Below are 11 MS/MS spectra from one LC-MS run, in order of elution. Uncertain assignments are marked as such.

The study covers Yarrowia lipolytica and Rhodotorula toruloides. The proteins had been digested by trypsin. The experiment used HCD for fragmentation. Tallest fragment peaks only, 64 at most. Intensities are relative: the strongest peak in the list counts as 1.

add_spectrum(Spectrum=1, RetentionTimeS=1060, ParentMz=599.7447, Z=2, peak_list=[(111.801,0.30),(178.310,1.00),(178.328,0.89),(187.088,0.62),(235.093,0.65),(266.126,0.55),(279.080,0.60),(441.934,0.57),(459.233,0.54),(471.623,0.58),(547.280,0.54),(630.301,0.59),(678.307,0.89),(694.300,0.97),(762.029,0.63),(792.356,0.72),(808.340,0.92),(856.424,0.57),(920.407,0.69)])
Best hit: MM[Oxidation]QNPMM[Oxidation]QR
Match confidence: very low, 25%
Competing matches: M[Oxidation]MQNPMM[Oxidation]QR, very low, 25%; MM[Oxidation]QNPM[Oxidation]MQR, very low, 20%; M[Oxidation]MQNPM[Oxidation]MQR, very low, 15%
Explained peaks under the best match: 678.307 -> y(5) | 792.356 -> y(6) | 920.407 -> y(7) | 279.080 -> b(2)

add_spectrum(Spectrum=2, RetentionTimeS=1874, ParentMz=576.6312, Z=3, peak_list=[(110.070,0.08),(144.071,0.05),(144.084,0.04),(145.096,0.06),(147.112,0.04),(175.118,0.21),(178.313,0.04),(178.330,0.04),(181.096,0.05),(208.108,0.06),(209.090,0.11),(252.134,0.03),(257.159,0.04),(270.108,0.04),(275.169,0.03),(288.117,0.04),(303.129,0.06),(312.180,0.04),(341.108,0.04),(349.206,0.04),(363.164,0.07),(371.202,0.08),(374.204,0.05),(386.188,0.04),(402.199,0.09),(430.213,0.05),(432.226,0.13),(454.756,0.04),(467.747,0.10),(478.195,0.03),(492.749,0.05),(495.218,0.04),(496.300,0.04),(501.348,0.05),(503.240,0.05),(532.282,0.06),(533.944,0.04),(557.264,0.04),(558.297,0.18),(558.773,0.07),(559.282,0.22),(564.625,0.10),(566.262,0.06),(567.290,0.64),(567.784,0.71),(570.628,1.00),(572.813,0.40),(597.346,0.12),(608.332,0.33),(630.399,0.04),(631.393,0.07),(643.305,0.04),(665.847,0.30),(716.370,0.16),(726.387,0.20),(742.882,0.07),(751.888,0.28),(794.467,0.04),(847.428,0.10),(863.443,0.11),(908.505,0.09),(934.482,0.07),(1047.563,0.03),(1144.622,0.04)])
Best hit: QPATDAPLAHETAIHR
Match confidence: very high, 99%
Explained peaks: 570.628 -> prec-18^3 | 572.813 -> y(10)^2 | 608.332 -> y(11)^2 | 665.847 -> y(12)^2 | 751.888 -> y(14)^2 | 175.118 -> y(1) | 726.387 -> y(6) | 716.370 -> y(13)^2 | 432.226 -> y(7)^2 | 597.346 -> y(5) | 863.443 -> y(7) | 209.090 -> b(2)-17 | 847.428 -> b(9)-18 | 467.747 -> y(8)^2 | 110.070 -> immonium H | 934.482 -> y(8) | 742.882 -> y(14)-18^2 | 208.108 -> b(2)-18 | 566.262 -> b(6)-18 | 492.749 -> b(10)-18^2 | 533.944 -> y(15)^3 | 288.117 -> internal ATD | 557.264 -> b(11)-18^2 | 495.218 -> b(5)-18 | 496.300 -> y(4) | 270.108 -> internal ATD-18 | 1144.622 -> y(10) | 312.180 -> y(2) | 643.305 -> b(13)-18^2 | 1047.563 -> y(9)

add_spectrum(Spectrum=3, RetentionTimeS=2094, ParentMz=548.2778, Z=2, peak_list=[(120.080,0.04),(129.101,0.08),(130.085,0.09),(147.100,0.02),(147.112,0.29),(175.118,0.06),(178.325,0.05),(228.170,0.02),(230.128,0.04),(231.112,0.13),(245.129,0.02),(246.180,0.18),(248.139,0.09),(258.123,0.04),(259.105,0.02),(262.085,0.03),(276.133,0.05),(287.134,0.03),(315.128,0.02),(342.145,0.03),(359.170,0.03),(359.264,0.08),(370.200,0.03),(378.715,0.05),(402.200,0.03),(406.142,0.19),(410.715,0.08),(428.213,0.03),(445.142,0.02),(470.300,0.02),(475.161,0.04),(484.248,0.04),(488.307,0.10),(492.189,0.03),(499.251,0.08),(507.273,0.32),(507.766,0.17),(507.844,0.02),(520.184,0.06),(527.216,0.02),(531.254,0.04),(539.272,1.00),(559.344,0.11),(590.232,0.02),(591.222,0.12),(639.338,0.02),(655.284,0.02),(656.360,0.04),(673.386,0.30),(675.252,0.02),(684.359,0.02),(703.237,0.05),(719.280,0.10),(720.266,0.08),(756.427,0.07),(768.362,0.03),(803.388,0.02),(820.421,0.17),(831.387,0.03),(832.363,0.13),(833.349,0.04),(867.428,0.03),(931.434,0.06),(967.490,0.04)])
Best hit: QFM[Oxidation]NAEIVK
Match confidence: very high, 99%
Explained peaks: 539.272 -> prec-18^2 | 673.386 -> y(6) | 147.112 -> y(1) | 406.142 -> b(3)-17 | 246.180 -> y(2) | 820.421 -> y(7) | 832.363 -> b(7)-18 | 591.222 -> b(5)-17 | 559.344 -> y(5) | 488.307 -> y(4) | 719.280 -> b(6)-18 | 130.085 -> y(1)-17 | 248.139 -> a(2) | 720.266 -> b(6)-17 | 359.264 -> y(3) | 410.715 -> y(7)^2 | 129.101 -> y(1)-18 | 756.427 -> y(7)-64 | 520.184 -> b(4)-17 | 931.434 -> b(8)-18 | 378.715 -> y(7)-64^2 | 276.133 -> b(2) | 258.123 -> b(2)-18 | 967.490 -> y(8) | 833.349 -> b(7)-17 | 484.248 -> y(8)^2 | 120.080 -> immonium F | 656.360 -> y(6)-17 | 359.170 -> b(3)-64 | 262.085 -> internal M[Oxidation]N | 402.200 -> y(7)-17^2 | 428.213 -> internal NAEI | 259.105 -> b(2)-17 | 470.300 -> y(4)-18 | 228.170 -> y(2)-18 | 803.388 -> y(7)-17 | 315.128 -> internal NAE | 590.232 -> b(5)-18

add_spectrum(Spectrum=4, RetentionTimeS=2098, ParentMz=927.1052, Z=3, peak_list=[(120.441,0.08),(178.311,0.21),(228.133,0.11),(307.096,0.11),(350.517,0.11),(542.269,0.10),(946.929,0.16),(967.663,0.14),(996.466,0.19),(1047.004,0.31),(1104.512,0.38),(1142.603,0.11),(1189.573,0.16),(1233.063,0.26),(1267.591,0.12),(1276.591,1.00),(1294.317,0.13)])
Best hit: VQSSGLDTVTEGTSGSSTAGGPTGGGAERR
Match confidence: low, 60%
Explained peaks: 1276.591 -> y(28)^2 | 1104.512 -> y(24)^2 | 1047.004 -> y(23)^2 | 1233.063 -> y(27)^2 | 996.466 -> y(22)^2 | 1189.573 -> y(26)^2 | 946.929 -> y(21)^2 | 1267.591 -> y(28)-18^2 | 228.133 -> b(2)

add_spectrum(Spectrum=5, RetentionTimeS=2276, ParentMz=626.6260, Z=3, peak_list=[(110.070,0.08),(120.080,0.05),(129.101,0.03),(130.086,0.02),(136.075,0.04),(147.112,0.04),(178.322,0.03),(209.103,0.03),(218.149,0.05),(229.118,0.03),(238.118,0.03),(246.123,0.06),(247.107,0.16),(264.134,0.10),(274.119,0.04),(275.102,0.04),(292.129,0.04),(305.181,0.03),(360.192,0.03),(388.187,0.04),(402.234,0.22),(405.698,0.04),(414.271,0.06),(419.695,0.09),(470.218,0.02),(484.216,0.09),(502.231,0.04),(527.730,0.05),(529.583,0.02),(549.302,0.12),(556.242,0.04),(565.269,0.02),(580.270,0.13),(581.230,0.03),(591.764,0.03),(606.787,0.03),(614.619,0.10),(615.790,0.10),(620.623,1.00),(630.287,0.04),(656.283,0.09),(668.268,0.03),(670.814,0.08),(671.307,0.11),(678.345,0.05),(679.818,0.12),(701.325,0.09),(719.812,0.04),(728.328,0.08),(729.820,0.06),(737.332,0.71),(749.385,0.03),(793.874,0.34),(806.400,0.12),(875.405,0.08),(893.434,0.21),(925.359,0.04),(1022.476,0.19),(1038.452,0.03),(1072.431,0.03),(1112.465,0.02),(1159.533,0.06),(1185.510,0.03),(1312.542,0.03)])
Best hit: QYIDQAHESGAEFPSAK
Match confidence: very high, 99%
Explained peaks: 620.623 -> prec-18^3 | 737.332 -> y(14)^2 | 793.874 -> y(15)^2 | 402.234 -> y(4) | 893.434 -> y(9) | 1022.476 -> y(10) | 580.270 -> y(11)^2 | 679.818 -> y(13)^2 | 549.302 -> y(5) | 806.400 -> y(8) | 671.307 -> y(13)-17^2 | 615.790 -> y(12)^2 | 264.134 -> a(2) | 419.695 -> b(7)-18^2 | 701.325 -> b(6)-18 | 656.283 -> b(12)-18^2 | 484.216 -> b(8)-18^2 | 728.328 -> y(14)-18^2 | 110.070 -> immonium H | 875.405 -> y(16)^2 | 670.814 -> y(13)-18^2 | 729.820 -> b(13)-18^2 | 1159.533 -> y(11) | 120.080 -> immonium F | 678.345 -> y(6) | 527.730 -> b(9)-18^2 | 218.149 -> y(2) | 502.231 -> b(4)-18 | 136.075 -> immonium Y | 147.112 -> y(1) | 274.119 -> b(2)-18 | 630.287 -> b(5)-18 | 556.242 -> b(10)-18^2 | 388.187 -> b(3)-17 | 292.129 -> b(2) | 275.102 -> b(2)-17 | 591.764 -> b(11)-18^2 | 305.181 -> y(3) | 749.385 -> y(7) | 1312.542 -> b(12)-17 | 129.101 -> y(1)-18 | 229.118 -> internal ID | 606.787 -> y(12)-18^2 | 209.103 -> internal AH | 529.583 -> y(15)^3 | 130.086 -> y(1)-17 | 1112.465 -> b(10)-17

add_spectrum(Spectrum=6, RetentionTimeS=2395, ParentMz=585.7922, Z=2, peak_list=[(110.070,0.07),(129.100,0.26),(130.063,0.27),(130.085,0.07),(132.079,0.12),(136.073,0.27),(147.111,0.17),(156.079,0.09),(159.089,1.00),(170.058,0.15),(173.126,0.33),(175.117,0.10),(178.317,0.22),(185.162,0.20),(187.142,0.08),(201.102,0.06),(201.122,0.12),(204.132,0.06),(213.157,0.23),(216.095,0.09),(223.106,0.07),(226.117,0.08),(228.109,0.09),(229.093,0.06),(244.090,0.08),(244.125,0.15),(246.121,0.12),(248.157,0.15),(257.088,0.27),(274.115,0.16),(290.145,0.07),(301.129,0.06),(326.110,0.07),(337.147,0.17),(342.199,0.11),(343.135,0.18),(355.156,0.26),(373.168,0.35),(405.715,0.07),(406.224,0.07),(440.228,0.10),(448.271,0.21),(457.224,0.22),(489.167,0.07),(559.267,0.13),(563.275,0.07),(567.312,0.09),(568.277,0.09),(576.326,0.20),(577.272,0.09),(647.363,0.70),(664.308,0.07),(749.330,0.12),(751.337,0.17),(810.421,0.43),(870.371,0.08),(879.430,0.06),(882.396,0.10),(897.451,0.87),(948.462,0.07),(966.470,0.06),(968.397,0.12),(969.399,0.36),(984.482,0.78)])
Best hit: WSSYAQSLTK
Match confidence: very high, 99%
Explained peaks: 159.089 -> immonium W | 897.451 -> y(8) | 984.482 -> y(9) | 647.363 -> y(6) | 810.421 -> y(7) | 173.126 -> internal SL-28 | 136.073 -> immonium Y | 129.100 -> y(1)-18 | 448.271 -> y(4) | 576.326 -> y(5) | 343.135 -> b(3)-18 | 147.111 -> y(1) | 274.115 -> b(2) | 248.157 -> y(2) | 201.122 -> internal SL | 246.121 -> a(2) | 440.228 -> y(8)-18^2 | 216.095 -> internal QS | 577.272 -> prec-17^2 | 130.085 -> y(1)-17 | 405.715 -> y(7)^2 | 966.470 -> y(9)-18

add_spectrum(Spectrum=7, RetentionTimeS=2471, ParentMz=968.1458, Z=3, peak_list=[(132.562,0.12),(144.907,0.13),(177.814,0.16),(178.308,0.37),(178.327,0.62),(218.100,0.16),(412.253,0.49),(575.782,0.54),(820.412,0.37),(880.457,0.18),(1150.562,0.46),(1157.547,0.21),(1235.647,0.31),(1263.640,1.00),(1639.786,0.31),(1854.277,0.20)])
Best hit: RGPPAAEGSGVNGIPVNGDASTSAEAQPPAK
Match confidence: low, 60%
Explained peaks: 1263.640 -> b(14) | 575.782 -> b(13)^2 | 412.253 -> y(4) | 1150.562 -> b(13) | 1639.786 -> y(17) | 1235.647 -> a(14) | 880.457 -> y(9)-18

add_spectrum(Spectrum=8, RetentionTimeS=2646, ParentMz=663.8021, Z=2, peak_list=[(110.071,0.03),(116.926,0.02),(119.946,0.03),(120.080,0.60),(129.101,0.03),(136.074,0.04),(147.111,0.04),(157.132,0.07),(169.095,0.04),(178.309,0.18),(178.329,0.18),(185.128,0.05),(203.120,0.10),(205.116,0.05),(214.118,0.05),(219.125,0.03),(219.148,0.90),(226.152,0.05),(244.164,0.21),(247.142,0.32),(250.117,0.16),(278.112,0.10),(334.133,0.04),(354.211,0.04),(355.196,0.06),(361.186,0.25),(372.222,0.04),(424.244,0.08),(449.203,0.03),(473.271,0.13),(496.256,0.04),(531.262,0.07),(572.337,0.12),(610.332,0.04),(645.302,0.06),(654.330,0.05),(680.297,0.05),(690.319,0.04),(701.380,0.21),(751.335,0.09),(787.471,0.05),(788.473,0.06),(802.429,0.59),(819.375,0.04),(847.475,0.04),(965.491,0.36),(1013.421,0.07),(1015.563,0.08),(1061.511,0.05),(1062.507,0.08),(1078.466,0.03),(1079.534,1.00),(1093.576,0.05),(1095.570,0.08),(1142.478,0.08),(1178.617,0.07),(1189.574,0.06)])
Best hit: ALEDFADTM[Oxidation]AAR
Match confidence: high, 90%
Explained peaks: 120.080 -> immonium F | 751.335 -> y(7) | 1142.478 -> y(10) | 1013.421 -> y(9) | 157.132 -> a(2) | 680.297 -> y(6) | 185.128 -> b(2) | 1078.466 -> y(10)-64
Likely also present: FVNYTEVTQPK (2+, m/z 663.34): 147.111 -> y(1) | 244.164 -> y(2) | 247.142 -> b(2) | 361.186 -> b(3) | 372.222 -> y(3) | 473.271 -> y(4) | 572.337 -> y(5) | 701.380 -> y(6) | 802.429 -> y(7) | 965.491 -> y(8) | 1079.534 -> y(9)

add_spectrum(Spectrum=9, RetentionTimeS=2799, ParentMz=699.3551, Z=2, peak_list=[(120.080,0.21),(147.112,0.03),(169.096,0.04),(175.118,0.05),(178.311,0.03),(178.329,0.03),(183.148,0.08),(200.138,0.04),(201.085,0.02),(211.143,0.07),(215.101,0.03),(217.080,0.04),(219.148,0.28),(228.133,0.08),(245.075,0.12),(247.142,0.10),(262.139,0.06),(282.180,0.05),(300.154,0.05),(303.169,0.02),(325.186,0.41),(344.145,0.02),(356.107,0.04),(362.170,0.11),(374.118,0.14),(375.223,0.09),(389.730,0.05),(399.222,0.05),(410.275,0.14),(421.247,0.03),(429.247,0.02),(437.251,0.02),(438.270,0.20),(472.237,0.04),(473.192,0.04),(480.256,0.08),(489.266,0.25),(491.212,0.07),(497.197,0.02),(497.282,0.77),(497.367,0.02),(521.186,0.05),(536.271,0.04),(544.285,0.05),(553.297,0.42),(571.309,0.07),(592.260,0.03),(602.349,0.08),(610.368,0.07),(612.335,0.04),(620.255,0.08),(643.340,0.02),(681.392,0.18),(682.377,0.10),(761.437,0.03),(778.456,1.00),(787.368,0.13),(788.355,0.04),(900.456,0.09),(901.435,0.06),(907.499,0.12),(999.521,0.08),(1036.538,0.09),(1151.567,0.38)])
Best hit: FVDEEPALPPQR
Match confidence: very high, 99%
Explained peaks: 778.456 -> y(7) | 497.282 -> y(4) | 1151.567 -> y(10) | 219.148 -> a(2) | 120.080 -> immonium F | 374.118 -> internal DEE | 907.499 -> y(8) | 245.075 -> internal DE | 362.170 -> b(3) | 247.142 -> b(2) | 1036.538 -> y(9) | 620.255 -> b(5) | 183.148 -> internal LP-28 | 480.256 -> y(4)-17 | 211.143 -> internal LP | 610.368 -> y(5) | 491.212 -> b(4) | 901.435 -> b(8) | 282.180 -> internal PAL | 389.730 -> y(7)^2 | 175.118 -> y(1) | 217.080 -> internal DE-28 | 788.355 -> b(7) | 169.096 -> internal PA | 356.107 -> internal DEE-18 | 592.260 -> a(5) | 215.101 -> internal VD | 761.437 -> y(7)-17 | 344.145 -> internal VDE

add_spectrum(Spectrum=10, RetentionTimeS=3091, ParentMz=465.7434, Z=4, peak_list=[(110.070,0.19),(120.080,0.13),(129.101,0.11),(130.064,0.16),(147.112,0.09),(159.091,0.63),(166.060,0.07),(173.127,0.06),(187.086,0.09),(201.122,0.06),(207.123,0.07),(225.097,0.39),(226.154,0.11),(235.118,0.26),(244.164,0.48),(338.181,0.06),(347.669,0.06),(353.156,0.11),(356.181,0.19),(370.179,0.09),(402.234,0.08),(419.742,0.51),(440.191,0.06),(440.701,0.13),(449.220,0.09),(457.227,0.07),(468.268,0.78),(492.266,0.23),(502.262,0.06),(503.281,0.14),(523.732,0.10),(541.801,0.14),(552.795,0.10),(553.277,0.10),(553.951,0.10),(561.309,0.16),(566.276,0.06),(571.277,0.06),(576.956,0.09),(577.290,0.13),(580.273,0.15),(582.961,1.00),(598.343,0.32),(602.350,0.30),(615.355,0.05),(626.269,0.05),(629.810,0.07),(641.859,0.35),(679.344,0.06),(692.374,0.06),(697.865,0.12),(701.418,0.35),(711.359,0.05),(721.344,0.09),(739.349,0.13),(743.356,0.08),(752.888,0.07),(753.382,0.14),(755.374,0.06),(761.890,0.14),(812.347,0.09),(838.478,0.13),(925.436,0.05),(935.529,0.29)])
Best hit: LSHQSWWPHVVTSAPK
Match confidence: very high, 99%
Explained peaks: 582.961 -> y(15)^3 | 468.268 -> y(9)^2 | 159.091 -> immonium W | 419.742 -> y(8)^2 | 244.164 -> y(2) | 225.097 -> internal SH | 701.418 -> y(7) | 602.350 -> y(6) | 935.529 -> y(9) | 235.118 -> internal PH | 110.070 -> immonium H | 561.309 -> y(10)^2 | 580.273 -> b(9)^2 | 753.382 -> y(13)-17^2 | 761.890 -> y(13)^2 | 503.281 -> y(5) | 838.478 -> y(8) | 739.349 -> b(6) | 697.865 -> y(12)^2 | 226.154 -> y(2)-18 | 353.156 -> internal SHQ | 129.101 -> y(1)-18 | 552.795 -> y(10)-17^2 | 553.277 -> b(5) | 553.951 -> y(14)^3 | 721.344 -> b(6)-18 | 147.112 -> y(1) | 449.220 -> b(4)-17 | 370.179 -> b(6)^2 | 402.234 -> y(4) | 629.810 -> b(10)^2 | 752.888 -> y(13)-18^2 | 207.123 -> internal PH-28 | 201.122 -> b(2) | 338.181 -> b(3) | 173.127 -> a(2) | 440.191 -> internal SHQS | 679.344 -> b(11)^2 | 925.436 -> b(7) | 711.359 -> a(6)

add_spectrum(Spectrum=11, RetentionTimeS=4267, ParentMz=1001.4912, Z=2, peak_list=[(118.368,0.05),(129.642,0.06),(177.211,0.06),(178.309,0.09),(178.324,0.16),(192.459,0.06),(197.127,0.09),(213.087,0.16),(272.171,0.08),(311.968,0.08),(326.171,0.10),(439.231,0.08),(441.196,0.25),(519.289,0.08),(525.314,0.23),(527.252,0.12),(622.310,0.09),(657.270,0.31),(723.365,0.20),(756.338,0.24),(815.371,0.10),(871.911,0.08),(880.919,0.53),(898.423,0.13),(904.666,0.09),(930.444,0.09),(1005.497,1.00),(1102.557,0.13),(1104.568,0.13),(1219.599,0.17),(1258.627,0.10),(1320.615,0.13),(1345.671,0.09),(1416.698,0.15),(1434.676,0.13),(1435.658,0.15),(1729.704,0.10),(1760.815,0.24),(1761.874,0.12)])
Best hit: AAVPDLDTDVPNAPVHEEL
Match confidence: high, 90%
Explained peaks: 1005.497 -> y(9) | 880.919 -> y(16)^2 | 657.270 -> internal PDLDTD | 441.196 -> internal PDLD | 1760.815 -> y(16) | 723.365 -> y(6) | 1219.599 -> y(11) | 213.087 -> internal PD | 1435.658 -> y(13) | 898.423 -> b(9) | 1104.568 -> y(10) | 527.252 -> y(4) | 326.171 -> internal PDL | 197.127 -> internal VP | 930.444 -> y(17)^2 | 871.911 -> y(16)-18^2